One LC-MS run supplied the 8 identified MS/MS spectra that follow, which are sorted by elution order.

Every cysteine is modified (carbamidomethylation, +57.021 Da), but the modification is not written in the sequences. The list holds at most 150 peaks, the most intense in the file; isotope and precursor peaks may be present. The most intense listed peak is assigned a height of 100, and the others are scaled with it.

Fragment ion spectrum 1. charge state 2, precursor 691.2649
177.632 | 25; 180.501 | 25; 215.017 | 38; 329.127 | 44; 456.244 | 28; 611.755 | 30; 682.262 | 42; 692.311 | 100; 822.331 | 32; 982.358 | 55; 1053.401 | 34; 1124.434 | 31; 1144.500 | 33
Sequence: CPAACECSEAAR
How sure: high, 90%
Close rivals: n/a
PTMs: only the fixed ones
Bond coverage: 4 of 11
Species: Cricetulus griseus
Ion assignments:
329.13 b3
682.26 parent-H2O++
822.33 y7
982.36 y8
1053.40 y9
1124.43 y10

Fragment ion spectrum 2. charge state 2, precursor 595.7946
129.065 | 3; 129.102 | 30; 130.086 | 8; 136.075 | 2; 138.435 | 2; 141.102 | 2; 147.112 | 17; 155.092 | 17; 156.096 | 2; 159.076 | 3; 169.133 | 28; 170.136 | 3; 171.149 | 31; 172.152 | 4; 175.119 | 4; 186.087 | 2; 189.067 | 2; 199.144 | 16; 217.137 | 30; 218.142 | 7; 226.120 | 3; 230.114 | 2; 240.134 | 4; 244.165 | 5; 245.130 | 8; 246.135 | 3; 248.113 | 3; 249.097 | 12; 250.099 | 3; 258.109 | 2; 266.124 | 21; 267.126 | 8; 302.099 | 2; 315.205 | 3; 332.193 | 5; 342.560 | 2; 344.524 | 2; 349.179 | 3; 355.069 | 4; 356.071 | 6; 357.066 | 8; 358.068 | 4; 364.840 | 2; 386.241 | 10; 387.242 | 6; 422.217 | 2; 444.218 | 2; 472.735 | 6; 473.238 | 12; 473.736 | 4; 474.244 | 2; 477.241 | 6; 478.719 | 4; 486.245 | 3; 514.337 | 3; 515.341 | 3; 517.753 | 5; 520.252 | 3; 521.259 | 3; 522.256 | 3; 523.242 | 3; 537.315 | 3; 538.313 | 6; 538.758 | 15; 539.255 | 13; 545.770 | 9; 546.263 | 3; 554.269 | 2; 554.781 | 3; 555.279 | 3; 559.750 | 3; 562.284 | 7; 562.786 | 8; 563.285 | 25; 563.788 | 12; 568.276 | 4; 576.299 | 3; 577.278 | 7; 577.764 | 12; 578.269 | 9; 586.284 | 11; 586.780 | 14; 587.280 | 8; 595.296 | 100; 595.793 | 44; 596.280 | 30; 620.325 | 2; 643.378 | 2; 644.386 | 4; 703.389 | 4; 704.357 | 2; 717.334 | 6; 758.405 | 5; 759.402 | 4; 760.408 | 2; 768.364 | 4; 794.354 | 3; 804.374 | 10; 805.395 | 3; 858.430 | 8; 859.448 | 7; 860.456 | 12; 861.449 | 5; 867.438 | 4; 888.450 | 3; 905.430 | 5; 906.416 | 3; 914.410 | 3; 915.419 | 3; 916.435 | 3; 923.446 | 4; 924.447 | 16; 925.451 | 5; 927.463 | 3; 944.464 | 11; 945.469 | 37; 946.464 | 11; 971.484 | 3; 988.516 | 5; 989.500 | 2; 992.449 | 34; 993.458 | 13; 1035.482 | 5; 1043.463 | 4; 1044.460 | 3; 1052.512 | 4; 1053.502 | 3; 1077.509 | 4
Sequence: VVSTSGTEDAPK
How sure: very high, 99%
Close rivals: n/a
PTMs: none
Bond coverage: 8 of 11
Ion assignments:
129.10 y1-H2O
130.09 y1-NH3
147.11 y1
171.15 a2
172.15 a2 isotope
199.14 b2
244.17 y2
315.21 y3
546.26 y11++
595.79 parent++
717.33 y7
804.37 y8
905.43 y9
992.45 y10
993.46 y10 isotope

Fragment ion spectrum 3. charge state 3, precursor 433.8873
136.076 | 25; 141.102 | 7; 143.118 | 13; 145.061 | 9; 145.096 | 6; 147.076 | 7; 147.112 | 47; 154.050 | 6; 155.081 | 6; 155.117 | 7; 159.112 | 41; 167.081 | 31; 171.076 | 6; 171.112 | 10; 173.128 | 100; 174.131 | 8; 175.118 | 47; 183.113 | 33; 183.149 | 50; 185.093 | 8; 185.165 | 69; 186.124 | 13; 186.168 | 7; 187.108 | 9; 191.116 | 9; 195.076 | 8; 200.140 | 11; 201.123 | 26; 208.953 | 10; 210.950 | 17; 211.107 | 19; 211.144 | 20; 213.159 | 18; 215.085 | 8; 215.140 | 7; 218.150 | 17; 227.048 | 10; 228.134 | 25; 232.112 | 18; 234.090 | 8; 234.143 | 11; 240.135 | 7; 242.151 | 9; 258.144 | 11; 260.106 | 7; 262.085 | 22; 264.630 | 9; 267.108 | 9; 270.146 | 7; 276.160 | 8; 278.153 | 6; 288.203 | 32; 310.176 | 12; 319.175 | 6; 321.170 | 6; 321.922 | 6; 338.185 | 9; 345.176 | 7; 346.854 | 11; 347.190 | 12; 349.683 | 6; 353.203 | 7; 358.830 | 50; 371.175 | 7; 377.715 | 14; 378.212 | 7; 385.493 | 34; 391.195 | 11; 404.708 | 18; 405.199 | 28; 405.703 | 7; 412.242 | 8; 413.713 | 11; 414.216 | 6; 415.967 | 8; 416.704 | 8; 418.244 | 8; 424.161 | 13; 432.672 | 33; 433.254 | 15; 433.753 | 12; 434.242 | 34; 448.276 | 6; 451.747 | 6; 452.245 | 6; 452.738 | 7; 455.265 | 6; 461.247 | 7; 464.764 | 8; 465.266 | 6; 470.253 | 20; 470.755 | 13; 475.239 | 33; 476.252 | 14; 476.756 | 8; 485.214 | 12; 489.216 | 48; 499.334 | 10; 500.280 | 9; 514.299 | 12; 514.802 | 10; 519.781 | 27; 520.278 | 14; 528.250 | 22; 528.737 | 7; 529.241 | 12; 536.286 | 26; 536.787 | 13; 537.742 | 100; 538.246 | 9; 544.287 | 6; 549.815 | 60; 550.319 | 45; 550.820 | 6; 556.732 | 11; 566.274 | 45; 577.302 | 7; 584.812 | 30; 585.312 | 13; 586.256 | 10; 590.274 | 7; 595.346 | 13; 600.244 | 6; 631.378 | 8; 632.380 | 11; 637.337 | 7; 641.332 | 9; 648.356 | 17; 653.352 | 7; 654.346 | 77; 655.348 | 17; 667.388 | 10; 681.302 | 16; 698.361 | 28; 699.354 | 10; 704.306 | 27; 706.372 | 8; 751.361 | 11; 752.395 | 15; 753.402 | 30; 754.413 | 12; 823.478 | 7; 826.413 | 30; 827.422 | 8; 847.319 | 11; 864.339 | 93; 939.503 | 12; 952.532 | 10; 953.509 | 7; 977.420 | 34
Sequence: TCVIQGIHTDR
How sure: high, 90%
Close rivals: n/a
PTMs: only the fixed ones
Bond coverage: 8 of 10
Species: Cricetulus griseus
Ion assignments:
175.12 y1
234.09 a2
262.09 b2
264.63 y4++
321.17 y5++
349.68 y6++
391.20 y3
404.71 y7-H2O++
405.20 y7-NH3++
405.70 y7-NH3++ isotope
413.71 y7++
414.22 y7++ isotope
461.25 y8-H2O++
470.25 y8++
470.76 y8++ isotope
519.78 y9++
520.28 y9++ isotope
528.25 y4
641.33 y5
698.36 y6
826.41 y7
827.42 y7 isotope
939.50 y8
Probable co-eluting peptide: INPLCNDHYR, charge 3, m/z 434.54; its peaks: b2 228.13, y3 475.24, y5 704.31, y6 864.34, y7 977.42

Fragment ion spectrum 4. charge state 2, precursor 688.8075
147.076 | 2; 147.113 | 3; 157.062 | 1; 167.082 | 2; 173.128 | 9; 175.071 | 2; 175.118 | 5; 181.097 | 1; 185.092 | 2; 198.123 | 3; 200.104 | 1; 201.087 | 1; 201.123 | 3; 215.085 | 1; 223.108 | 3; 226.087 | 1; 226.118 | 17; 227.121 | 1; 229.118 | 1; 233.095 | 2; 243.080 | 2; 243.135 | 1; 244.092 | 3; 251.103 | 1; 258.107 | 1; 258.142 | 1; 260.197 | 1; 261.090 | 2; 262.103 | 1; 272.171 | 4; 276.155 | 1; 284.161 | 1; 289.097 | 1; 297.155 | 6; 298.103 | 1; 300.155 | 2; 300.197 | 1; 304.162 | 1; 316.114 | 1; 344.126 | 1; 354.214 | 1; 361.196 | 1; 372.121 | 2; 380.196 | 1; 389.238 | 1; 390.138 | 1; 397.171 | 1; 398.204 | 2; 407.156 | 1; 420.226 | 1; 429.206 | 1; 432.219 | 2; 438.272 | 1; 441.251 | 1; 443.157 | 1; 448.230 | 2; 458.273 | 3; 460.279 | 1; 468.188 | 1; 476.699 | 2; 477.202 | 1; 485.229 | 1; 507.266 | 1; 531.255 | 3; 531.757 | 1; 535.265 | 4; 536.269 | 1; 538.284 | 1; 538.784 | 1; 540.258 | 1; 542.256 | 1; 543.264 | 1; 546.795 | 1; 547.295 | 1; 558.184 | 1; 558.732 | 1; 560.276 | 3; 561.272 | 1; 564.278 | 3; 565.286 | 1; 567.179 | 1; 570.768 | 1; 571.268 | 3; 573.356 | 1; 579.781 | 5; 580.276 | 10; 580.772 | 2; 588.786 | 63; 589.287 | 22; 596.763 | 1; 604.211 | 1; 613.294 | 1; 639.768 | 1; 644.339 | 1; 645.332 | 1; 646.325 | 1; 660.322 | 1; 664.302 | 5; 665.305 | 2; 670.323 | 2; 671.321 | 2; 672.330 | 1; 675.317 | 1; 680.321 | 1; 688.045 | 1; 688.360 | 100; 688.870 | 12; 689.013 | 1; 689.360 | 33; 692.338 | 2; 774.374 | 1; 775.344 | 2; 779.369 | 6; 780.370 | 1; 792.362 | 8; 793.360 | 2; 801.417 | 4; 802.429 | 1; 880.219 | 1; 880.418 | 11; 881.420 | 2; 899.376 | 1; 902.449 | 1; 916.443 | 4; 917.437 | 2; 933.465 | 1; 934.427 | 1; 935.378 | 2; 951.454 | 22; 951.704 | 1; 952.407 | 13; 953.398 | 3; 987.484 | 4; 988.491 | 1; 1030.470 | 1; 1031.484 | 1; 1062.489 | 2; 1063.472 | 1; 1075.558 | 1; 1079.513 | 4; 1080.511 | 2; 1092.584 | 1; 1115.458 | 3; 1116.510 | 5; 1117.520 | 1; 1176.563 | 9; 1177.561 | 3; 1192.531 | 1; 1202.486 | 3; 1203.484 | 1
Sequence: EMEADLQQQER
How sure: high, 90%
Close rivals: n/a
PTMs: none
Bond coverage: 8 of 10
Ion assignments:
175.12 y1
233.10 a2
243.08 b2-H2O
261.09 b2
304.16 y2
372.12 b3-H2O
432.22 y3
443.16 b4-H2O
558.18 b5-H2O
560.28 y4
670.32 y5-H2O
801.42 y6
916.44 y7
987.48 y8
988.49 y8 isotope
1116.51 y9
1117.52 y9 isotope
1202.49 b10
1203.48 b10 isotope
Probable co-eluting peptide: SLPQATSQGSCLK, charge 2, m/z 688.84; its peaks: y1 147.11, b2 201.12, y2 260.20, y3 420.23, y5 564.28, y6 692.34, y7 779.37, y8 880.42, y9 951.45, y10 1079.51, y11 1176.56

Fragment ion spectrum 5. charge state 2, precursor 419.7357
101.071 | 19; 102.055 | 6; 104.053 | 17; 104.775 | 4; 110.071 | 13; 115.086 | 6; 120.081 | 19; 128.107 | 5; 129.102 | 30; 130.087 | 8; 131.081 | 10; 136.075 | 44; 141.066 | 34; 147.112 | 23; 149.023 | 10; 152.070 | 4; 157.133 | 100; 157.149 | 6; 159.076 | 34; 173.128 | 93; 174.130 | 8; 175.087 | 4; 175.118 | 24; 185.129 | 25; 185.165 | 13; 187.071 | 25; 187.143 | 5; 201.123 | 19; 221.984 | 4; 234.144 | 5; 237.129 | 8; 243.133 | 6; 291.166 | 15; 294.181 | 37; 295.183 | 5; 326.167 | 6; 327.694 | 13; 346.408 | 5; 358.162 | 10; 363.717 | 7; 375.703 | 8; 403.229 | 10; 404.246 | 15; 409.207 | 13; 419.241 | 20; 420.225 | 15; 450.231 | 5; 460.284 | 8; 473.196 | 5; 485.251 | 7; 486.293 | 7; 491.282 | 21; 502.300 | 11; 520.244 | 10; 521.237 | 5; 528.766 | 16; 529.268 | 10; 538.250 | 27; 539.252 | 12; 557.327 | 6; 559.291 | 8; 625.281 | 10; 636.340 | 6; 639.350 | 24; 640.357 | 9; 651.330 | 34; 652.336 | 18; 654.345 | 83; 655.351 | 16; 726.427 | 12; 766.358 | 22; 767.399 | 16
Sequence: ALYSLGSK
How sure: very high, 99%
Close rivals: n/a
PTMs: none
Bond coverage: 6 of 7
Ion assignments:
129.10 y1-H2O
130.09 y1-NH3
136.08 imm. Y
147.11 y1
157.13 a2
185.13 b2
234.14 y2
291.17 y3
375.70 y7-NH3++
404.25 y4
491.28 y5
636.34 y6-H2O
654.35 y6
655.35 y6 isotope

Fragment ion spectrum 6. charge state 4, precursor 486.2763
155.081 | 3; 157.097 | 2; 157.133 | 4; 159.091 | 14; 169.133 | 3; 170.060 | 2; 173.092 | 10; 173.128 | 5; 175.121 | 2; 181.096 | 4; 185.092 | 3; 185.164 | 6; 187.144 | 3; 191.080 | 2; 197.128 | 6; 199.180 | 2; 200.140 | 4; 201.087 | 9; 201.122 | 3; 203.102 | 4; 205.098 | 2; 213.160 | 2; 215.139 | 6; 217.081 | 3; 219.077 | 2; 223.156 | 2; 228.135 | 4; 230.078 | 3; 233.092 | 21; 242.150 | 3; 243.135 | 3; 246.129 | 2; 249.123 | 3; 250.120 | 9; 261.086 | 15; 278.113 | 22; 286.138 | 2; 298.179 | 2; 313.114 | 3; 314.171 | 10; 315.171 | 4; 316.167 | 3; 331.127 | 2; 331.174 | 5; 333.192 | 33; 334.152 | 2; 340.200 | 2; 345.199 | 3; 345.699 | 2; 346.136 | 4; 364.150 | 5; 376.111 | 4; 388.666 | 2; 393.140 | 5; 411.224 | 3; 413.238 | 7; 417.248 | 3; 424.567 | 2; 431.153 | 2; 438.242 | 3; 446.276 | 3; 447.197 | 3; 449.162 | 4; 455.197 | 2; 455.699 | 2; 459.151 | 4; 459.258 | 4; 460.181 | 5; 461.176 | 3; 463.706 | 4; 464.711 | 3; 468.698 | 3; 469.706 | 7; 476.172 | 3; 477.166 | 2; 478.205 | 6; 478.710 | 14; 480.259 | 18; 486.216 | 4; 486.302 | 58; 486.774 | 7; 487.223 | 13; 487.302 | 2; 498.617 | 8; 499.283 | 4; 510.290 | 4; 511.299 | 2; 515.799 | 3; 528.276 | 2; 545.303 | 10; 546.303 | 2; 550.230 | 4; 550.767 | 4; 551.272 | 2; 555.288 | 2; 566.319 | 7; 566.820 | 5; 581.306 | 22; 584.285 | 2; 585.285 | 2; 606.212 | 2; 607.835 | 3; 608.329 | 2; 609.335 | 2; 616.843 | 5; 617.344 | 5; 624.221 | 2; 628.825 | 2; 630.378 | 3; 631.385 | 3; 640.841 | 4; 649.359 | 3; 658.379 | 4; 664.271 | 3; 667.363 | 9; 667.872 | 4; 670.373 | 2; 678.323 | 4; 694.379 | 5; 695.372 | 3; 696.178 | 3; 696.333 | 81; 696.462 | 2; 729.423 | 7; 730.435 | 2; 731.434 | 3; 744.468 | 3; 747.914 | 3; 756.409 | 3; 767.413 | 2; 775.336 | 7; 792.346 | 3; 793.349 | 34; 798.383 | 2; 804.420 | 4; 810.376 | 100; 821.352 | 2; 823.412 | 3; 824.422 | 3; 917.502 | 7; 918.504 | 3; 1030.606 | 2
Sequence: AEIVPVTTTILDDKGNKK
How sure: high, 90%
Close rivals: n/a
PTMs: none
Bond coverage: 12 of 17
Ion assignments:
173.09 a2
201.09 b2
314.17 b3
345.20 y6++
345.70 y6++ isotope
413.24 b4
446.28 y4
459.26 y8++
510.29 b5
515.80 y9++
566.32 y10++
566.82 y10++ isotope
607.84 y11-H2O++
608.33 y11-NH3++
616.84 y11++
617.34 y11++ isotope
667.36 y12++
756.41 y14-H2O++
804.42 y7
917.50 y8
918.50 y8 isotope
1030.61 y9

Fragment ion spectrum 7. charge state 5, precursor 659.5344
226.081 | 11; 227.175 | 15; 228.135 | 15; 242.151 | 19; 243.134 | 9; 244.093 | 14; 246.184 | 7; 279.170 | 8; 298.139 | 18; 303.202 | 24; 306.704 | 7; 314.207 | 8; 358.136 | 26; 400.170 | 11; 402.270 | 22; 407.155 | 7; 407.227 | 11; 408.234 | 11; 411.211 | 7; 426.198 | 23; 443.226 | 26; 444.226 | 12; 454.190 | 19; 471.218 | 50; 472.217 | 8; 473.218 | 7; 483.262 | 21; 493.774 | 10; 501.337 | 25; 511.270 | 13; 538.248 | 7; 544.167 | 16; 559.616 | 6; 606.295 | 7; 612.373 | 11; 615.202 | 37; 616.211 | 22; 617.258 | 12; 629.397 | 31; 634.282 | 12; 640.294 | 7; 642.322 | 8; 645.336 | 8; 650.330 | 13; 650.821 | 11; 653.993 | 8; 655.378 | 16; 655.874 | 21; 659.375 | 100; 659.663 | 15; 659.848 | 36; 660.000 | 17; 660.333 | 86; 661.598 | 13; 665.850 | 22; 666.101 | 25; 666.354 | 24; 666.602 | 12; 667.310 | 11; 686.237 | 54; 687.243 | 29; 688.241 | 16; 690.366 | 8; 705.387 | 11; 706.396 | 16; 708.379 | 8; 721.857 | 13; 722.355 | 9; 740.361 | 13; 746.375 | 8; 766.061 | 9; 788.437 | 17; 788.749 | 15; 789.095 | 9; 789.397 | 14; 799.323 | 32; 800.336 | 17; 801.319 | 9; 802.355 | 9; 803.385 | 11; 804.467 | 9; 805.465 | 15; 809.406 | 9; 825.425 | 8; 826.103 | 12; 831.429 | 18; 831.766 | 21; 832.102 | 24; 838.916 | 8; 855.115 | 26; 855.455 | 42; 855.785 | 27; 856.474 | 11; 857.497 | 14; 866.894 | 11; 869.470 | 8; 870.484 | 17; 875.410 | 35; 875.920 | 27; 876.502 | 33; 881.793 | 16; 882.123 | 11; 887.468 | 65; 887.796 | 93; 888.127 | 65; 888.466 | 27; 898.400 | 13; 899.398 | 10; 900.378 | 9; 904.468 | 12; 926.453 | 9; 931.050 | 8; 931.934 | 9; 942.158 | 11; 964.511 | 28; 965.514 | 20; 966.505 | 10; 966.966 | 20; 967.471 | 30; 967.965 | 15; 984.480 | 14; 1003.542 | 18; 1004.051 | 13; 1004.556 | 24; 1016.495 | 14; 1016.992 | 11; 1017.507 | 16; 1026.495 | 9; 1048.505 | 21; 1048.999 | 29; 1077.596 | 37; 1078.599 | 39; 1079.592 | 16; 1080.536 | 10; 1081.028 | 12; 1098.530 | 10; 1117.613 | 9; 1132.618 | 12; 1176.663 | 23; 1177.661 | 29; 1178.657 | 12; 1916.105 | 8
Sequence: GGENIYPAELEDFFHKHPQVQEVQVVGVK
How sure: very high, 99%
Close rivals: n/a
PTMs: none
Bond coverage: 15 of 28
Ion assignments:
226.08 b3-H2O
244.09 b3
246.18 y2
298.14 internal PAE
303.20 y3
358.14 b4
402.27 y4
443.23 a5
444.23 a5 isotope
454.19 b5-NH3
471.22 b5
501.34 y5
612.37 y6-NH3
617.26 b6-NH3
629.40 y6
634.28 b6
655.38 y12++
655.87 y12++ isotope
831.43 y21+++
831.77 y21+++ isotope
832.10 y21+++ 2nd isotope
855.12 y22+++
855.46 y22+++ isotope
855.79 y22+++ 2nd isotope
856.47 y15++
857.50 y8
887.47 y23+++
887.80 y23+++ isotope
888.13 y23+++ 2nd isotope
888.47 y23+++ 3rd isotope
1003.54 y17++
1004.05 y17++ isotope
1004.56 y17++ 2nd isotope
1026.50 b10-H2O

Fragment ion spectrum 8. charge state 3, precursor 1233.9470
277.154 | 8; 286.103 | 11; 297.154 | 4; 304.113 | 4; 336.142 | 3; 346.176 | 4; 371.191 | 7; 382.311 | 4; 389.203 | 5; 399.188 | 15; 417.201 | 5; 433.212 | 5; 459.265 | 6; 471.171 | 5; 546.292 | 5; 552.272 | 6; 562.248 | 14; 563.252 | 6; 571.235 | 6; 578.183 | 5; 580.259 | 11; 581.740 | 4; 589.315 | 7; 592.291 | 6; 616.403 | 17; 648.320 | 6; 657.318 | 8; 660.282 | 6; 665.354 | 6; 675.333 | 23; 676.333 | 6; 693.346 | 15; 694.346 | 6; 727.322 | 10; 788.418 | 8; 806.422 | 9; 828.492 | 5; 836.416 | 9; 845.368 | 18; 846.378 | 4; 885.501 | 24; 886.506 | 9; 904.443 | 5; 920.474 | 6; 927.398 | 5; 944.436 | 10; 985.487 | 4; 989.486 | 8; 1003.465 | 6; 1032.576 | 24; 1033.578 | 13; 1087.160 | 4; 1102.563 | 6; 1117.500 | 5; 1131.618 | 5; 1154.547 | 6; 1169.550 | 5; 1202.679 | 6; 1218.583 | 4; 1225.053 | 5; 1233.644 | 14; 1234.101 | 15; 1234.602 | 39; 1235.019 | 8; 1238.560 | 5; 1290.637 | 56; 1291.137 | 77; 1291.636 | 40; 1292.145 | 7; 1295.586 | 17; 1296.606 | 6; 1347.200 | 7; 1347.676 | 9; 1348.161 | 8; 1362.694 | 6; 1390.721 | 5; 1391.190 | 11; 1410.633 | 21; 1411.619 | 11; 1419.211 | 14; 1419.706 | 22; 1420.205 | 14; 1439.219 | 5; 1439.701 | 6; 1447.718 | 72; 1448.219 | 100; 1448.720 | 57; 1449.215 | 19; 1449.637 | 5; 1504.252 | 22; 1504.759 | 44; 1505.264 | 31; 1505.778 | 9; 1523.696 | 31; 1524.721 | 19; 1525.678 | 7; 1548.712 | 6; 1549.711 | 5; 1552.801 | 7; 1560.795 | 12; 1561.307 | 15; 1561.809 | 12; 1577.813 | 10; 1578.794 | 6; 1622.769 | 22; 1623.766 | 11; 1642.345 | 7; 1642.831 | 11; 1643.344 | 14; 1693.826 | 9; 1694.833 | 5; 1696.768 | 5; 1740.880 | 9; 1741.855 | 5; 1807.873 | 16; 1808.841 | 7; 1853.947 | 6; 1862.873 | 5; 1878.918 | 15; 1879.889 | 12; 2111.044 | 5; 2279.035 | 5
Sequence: ESSIYLIGGSIPEEDAGKLYNTCAVFGPDGSLLVK
How sure: very high, 99%
Close rivals: n/a
PTMs: only the fixed ones
Bond coverage: 18 of 34
Species: Cricetulus griseus
Ion assignments:
277.15 internal IY
286.10 b3-H2O
304.11 b3
389.20 a4
399.19 b4-H2O
417.20 b4
471.17 internal PEED
562.25 b5-H2O
563.25 b5-H2O isotope
580.26 b5
616.40 y6
665.35 a6
675.33 b6-H2O
676.33 b6-H2O isotope
693.35 b6
694.35 b6 isotope
788.42 b7-H2O
806.42 b7
828.49 y8
885.50 y9
886.51 y9 isotope
920.47 b9
989.49 b10-H2O
1032.58 y10
1033.58 y10 isotope
1102.56 b11-H2O
1202.68 y12
1290.64 y24++
1291.14 y24++ isotope
1291.64 y24++ 2nd isotope
1292.15 y24++ 3rd isotope
1347.20 y25++
1362.69 y13
1390.72 y26++
1419.21 y27++
1419.71 y27++ isotope
1420.21 y27++ 2nd isotope
1439.22 y28-NH3++
1447.72 y28++
1448.22 y28++ isotope
1448.72 y28++ 2nd isotope
1449.22 y28++ 3rd isotope
1504.25 y29++
1504.76 y29++ isotope
1505.26 y29++ 2nd isotope
1560.80 y30++
1561.31 y30++ isotope
1561.81 y30++ 2nd isotope
1577.81 y15
1642.35 y31++
1740.88 y16
1853.95 y17

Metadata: Sample species: Cricetulus griseus. Proteins were proteolysed with trypsin. Acquisition details: instrument Orbitrap Eclipse, fragmentation HCD.